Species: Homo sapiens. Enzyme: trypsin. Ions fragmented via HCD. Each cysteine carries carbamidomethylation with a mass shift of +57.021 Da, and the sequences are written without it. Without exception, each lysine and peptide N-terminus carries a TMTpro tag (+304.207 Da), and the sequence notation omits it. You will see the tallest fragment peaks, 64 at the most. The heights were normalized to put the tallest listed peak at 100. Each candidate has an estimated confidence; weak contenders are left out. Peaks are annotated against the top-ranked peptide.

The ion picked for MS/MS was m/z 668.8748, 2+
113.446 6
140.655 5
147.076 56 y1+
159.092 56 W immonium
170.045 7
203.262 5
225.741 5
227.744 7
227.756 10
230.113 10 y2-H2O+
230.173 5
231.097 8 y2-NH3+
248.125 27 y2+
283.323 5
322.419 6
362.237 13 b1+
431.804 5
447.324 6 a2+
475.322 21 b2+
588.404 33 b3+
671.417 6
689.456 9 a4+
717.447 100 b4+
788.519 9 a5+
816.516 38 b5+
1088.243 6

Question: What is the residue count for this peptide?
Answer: 9 residues in total.

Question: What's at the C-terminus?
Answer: Glutamine, i.e. Q.

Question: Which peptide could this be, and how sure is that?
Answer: GILEVWSTQ 0.99

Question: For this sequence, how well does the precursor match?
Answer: The theoretical value, m/z 668.8752, yields a relative error of -0.6 ppm.

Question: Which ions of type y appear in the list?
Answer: y1 and y2.